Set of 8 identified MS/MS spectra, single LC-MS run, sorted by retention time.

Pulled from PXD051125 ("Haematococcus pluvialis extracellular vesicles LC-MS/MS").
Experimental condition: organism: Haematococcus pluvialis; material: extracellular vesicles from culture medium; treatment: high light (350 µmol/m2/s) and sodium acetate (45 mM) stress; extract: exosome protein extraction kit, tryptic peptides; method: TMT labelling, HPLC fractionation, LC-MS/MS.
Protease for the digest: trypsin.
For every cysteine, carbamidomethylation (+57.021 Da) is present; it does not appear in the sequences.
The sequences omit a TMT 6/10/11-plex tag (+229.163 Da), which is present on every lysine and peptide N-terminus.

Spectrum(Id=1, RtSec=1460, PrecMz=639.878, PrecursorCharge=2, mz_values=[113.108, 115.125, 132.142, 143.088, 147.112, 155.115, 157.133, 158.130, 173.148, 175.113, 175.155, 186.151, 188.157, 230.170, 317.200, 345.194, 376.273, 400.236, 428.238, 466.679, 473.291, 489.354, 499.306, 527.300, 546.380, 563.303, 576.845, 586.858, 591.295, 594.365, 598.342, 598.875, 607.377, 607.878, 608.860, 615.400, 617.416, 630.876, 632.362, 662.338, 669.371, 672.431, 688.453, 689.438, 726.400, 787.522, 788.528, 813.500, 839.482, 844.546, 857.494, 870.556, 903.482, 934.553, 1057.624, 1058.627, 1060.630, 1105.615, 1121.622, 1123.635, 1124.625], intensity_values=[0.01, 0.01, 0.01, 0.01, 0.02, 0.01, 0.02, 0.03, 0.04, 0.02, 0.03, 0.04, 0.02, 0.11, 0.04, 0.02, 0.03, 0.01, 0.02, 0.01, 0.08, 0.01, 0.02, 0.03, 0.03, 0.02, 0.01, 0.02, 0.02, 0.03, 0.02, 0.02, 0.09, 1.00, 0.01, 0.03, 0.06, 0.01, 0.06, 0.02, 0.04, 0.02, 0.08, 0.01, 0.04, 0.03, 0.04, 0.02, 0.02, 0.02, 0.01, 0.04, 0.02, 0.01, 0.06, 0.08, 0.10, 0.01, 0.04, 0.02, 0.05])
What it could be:
1. DM(ox)VAAGLK [0.90]
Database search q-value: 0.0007; Observed mass: 1277.741 Da; Order not fixed by the main ion series: none
Labelled peaks:
* 230.170 = whole tag
* 317.200 = a1
* 345.194 = b1
* 376.273 = y1
* 489.354 = y2
* 527.300 = b3-CH4SO
* 546.380 = y3
* 563.303 = a3
* 591.295 = b3
* 607.878 = p-CH4SO 2+
* 617.416 = y4
* 630.876 = p-H2O 2+
* 662.338 = b4
* 669.371 = b5-CH4SO
* 688.453 = y5
* 726.400 = b6-CH4SO
* 787.522 = y6
* 839.482 = b7-CH4SO
* 870.556 = y7-CH4SO
* 903.482 = b7
* 934.553 = y7

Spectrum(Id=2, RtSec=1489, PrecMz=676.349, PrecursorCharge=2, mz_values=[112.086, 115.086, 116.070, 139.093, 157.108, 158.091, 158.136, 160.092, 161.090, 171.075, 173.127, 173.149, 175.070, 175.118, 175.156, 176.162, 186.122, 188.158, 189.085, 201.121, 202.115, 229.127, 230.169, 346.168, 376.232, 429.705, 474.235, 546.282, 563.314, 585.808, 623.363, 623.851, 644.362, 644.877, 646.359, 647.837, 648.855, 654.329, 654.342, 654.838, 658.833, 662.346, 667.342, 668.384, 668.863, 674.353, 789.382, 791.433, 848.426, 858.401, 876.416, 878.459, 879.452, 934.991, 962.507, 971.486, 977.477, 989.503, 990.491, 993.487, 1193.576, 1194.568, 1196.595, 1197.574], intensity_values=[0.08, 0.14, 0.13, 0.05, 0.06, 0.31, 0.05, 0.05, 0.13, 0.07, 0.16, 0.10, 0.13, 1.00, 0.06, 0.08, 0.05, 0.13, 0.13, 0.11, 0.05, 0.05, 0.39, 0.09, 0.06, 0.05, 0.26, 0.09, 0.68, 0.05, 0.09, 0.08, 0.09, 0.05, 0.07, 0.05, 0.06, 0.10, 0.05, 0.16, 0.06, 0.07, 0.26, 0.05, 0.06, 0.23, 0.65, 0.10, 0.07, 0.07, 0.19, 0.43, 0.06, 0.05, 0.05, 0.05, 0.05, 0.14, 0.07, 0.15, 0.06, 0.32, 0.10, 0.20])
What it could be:
1. EDSIDSLTSR [0.99]
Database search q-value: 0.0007; Observed mass: 1350.683 Da; Order not fixed by the main ion series: T8-S9
Labelled peaks:
* 112.086 = imm(R-NH3)
* 157.108 = y1-H2O
* 158.091 = y1-NH3
* 173.127 = SI-CO internal
* 175.118 = y1
* 201.121 = SI internal
* 230.169 = whole tag
* 346.168 = y3-NH3
* 474.235 = b2
* 546.282 = y5-NH3
* 563.314 = y5
* 646.359 = a4
* 667.342 = p-H2O 2+
* 674.353 = b4
* 789.382 = b5
* 791.433 = y7
* 858.401 = b6-H2O
* 876.416 = b6
* 878.459 = y8
* 971.486 = b7-H2O
* 989.503 = b7
* 993.487 = y9

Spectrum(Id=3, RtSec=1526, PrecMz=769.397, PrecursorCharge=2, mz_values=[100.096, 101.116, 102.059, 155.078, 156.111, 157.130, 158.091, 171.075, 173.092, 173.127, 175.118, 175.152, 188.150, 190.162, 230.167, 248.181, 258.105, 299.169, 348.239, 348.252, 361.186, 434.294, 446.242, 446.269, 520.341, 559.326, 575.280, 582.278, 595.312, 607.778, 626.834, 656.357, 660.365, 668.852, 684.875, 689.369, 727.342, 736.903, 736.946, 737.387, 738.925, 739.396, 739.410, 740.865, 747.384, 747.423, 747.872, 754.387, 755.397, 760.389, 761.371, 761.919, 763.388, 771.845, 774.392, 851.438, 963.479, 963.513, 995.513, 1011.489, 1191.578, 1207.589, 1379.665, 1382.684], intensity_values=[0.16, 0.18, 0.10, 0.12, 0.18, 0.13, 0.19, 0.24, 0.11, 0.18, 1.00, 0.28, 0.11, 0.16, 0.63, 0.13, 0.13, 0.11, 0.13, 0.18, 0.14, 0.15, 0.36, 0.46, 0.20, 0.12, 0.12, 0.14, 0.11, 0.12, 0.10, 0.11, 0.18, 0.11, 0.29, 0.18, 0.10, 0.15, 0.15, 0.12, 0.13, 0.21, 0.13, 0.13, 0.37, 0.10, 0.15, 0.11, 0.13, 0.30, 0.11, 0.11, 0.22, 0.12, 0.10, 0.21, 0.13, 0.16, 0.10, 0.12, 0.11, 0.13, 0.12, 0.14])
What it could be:
1. TDELSSTEASLR [0.99]
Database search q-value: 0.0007; Observed mass: 1536.779 Da; Order not fixed by the main ion series: T1-D2, L4-S5, S6-T7, A9-L11
Labelled peaks:
* 158.091 = y1-NH3
* 175.118 = y1
* 230.167 = whole tag
* 446.242 = b2
* 446.269 = y4
* 575.280 = b3
* 760.389 = p-H2O 2+
* 763.388 = y7
* 963.479 = b7
* 963.513 = y9

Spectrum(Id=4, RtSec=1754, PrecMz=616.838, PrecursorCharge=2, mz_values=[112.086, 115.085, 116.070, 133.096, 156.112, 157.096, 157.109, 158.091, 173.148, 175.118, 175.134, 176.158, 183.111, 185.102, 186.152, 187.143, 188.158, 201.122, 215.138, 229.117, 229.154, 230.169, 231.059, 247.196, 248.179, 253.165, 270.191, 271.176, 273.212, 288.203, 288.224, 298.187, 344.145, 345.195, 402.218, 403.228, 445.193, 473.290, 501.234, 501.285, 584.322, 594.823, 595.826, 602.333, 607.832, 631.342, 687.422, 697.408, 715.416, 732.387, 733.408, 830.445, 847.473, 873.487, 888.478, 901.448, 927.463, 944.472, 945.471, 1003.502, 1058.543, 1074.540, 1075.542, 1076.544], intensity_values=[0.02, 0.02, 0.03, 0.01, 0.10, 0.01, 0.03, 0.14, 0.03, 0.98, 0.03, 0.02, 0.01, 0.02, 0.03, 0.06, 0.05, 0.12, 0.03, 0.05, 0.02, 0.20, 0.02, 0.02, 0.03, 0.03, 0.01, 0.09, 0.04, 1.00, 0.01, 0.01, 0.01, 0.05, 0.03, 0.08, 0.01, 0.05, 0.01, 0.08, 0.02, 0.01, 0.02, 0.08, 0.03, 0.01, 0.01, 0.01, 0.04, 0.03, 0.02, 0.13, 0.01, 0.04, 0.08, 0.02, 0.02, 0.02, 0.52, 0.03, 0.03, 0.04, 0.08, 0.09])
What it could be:
1. DGVTLDDIR [0.99]
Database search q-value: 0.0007; Observed mass: 1231.661 Da; Order not fixed by the main ion series: none
Labelled peaks:
* 112.086 = imm(R-NH3)
* 157.096 = GV internal
* 157.109 = y1-H2O
* 158.091 = y1-NH3
* 175.118 = y1
* 183.111 = VT-H2O internal
* 187.143 = TL-CO internal
* 201.122 = VT internal
* 215.138 = TL internal
* 229.117 = LD internal
* 230.169 = whole tag
* 231.059 = DD internal
* 270.191 = y2-H2O
* 271.176 = y2-NH3
* 288.203 = y2
* 344.145 = LDD internal
* 345.195 = b1
* 402.218 = b2
* 403.228 = y3
* 445.193 = TLDD internal
* 473.290 = a3
* 501.234 = y4-NH3
* 501.285 = b3
* 584.322 = b4-H2O
* 602.333 = b4
* 607.832 = p-H2O 2+
* 631.342 = y5
* 687.422 = a5
* 697.408 = b5-H2O
* 715.416 = b5
* 732.387 = y6
* 830.445 = b6
* 888.478 = y8
* 927.463 = b7-H2O
* 945.471 = b7

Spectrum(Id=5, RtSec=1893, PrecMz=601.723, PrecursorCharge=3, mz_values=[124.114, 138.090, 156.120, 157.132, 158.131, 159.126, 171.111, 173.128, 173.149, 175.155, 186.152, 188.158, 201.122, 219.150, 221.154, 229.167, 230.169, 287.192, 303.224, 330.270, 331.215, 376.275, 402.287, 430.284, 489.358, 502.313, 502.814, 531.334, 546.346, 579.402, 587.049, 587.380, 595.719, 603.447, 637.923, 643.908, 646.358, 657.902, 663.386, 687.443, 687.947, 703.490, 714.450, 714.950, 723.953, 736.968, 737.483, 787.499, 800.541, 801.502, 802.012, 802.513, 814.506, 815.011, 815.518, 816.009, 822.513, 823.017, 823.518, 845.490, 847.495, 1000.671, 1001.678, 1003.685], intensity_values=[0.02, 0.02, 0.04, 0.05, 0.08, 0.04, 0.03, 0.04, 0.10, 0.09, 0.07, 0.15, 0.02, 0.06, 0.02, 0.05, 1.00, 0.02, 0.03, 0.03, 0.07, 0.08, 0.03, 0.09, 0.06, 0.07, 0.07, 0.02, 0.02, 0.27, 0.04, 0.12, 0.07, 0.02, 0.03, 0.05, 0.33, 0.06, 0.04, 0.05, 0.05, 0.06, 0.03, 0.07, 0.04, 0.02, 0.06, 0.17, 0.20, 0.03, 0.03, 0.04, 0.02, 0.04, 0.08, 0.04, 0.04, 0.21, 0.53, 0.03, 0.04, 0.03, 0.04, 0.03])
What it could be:
1. TVTDKPTLLK [0.99]
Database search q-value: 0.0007; Observed mass: 1802.147 Da; Order not fixed by the main ion series: T7-L8
Labelled peaks:
* 230.169 = whole tag
* 303.224 = a1
* 331.215 = b1
* 376.275 = y1
* 402.287 = a2
* 430.284 = b2
* 489.358 = y2
* 502.313 = b5 2+
* 502.814 = b5 2+ isotope
* 531.334 = b3
* 579.402 = y6 2+
* 595.719 = p-H2O 3+
* 646.358 = b4
* 657.902 = b8 2+
* 687.443 = y8 2+
* 687.947 = y8 2+ isotope
* 703.490 = y4
* 714.450 = b9 2+
* 736.968 = y9 2+
* 800.541 = y5

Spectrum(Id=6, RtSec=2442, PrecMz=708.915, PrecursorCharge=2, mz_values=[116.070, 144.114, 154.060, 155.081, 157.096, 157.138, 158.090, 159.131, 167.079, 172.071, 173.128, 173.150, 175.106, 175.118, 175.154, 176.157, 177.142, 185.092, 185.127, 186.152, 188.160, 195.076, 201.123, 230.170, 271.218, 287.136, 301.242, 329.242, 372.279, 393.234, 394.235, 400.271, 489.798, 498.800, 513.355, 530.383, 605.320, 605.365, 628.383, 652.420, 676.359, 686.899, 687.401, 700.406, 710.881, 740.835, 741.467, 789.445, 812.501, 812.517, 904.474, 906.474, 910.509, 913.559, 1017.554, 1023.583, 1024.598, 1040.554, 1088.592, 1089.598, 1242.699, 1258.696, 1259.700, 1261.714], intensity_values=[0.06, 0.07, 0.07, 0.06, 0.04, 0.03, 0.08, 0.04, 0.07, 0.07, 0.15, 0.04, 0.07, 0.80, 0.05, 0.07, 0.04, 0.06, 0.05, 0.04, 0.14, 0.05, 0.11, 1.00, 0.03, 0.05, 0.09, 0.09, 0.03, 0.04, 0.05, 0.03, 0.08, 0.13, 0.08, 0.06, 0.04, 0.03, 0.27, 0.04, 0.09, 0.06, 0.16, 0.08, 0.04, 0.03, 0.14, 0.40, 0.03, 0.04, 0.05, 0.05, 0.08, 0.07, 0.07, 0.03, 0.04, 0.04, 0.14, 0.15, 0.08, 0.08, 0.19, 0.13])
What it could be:
1. VALDLATTVER [0.99]
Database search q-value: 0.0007; Observed mass: 1415.815 Da; Order not fixed by the main ion series: T8-E10
Labelled peaks:
* 158.090 = y1-NH3
* 173.128 = TV-CO internal
* 175.118 = y1
* 185.127 = AL internal
* 201.123 = TV internal
* 230.170 = whole tag
* 287.136 = y2-NH3
* 301.242 = a1
* 329.242 = b1
* 372.279 = a2
* 400.271 = b2
* 513.355 = b3
* 605.320 = y5
* 628.383 = b4
* 676.359 = y6
* 700.406 = p-NH3 2+
* 741.467 = b5
* 789.445 = y7
* 812.501 = b6
* 904.474 = y8
* 913.559 = b7
* 1017.554 = y9
* 1088.592 = y10
* 1089.598 = y10 isotope
* 1242.699 = b10

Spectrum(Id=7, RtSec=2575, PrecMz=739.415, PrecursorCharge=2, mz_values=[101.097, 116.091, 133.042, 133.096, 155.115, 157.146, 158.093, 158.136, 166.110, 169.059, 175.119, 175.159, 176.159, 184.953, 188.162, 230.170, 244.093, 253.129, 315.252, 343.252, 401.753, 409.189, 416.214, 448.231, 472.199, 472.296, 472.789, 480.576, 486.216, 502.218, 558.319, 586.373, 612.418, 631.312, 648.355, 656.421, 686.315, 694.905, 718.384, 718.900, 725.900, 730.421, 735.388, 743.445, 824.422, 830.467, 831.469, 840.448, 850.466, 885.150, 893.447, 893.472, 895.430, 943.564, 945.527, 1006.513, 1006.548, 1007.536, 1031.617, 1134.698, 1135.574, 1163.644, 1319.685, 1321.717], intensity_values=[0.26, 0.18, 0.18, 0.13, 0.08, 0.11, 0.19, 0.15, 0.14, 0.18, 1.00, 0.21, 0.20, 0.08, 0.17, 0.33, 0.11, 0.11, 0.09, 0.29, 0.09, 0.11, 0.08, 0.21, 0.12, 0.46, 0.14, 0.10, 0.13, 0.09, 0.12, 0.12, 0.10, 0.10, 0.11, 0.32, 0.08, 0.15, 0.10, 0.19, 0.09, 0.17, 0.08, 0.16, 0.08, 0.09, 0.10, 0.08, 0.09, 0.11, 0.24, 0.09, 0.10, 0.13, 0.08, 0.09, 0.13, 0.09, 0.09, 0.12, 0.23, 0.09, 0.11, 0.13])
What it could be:
1. IELASSISCLR [0.99]
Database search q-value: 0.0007; Observed mass: 1476.815 Da; Order not fixed by the main ion series: C9-L10
Labelled peaks:
* 133.042 = imm(C(cam))
* 158.093 = y1-NH3
* 175.119 = y1
* 230.170 = whole tag
* 343.252 = b1
* 448.231 = y3
* 472.296 = b2
* 631.312 = y5-NH3
* 648.355 = y5
* 656.421 = b4
* 730.421 = p-H2O 2+
* 735.388 = y6
* 743.445 = b5
* 830.467 = b6
* 893.447 = y8
* 943.564 = b7
* 1006.548 = y9
* 1135.574 = y10

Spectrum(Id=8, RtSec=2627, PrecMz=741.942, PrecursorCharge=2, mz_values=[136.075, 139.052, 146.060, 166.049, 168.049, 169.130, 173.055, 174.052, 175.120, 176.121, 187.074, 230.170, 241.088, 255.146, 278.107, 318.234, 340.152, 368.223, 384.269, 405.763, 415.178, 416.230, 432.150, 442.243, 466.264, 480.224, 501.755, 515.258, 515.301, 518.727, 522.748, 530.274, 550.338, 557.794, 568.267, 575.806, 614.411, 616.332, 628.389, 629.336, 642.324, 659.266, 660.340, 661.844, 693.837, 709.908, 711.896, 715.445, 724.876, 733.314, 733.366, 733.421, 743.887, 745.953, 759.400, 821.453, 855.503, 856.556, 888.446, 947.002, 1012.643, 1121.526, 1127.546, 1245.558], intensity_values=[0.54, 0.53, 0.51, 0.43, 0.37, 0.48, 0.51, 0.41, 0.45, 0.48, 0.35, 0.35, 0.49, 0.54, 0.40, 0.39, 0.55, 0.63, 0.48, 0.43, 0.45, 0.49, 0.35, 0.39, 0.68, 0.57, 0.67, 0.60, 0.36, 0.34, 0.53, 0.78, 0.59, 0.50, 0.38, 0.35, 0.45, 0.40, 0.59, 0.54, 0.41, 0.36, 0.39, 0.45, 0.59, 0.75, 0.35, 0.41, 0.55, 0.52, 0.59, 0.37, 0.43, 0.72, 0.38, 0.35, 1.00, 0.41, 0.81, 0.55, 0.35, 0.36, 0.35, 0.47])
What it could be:
1. ADVILLVGSNPR [0.99]
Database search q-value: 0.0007; Observed mass: 1481.869 Da; Order not fixed by the main ion series: A1-D2, G8-P11
Labelled peaks:
* 175.120 = y1
* 230.170 = whole tag
* 255.146 = y2-NH3
* 416.230 = b2
* 515.301 = b3
* 530.274 = y5
* 628.389 = b4
* 629.336 = y6
* 733.421 = p-NH3 2+
* 855.503 = y8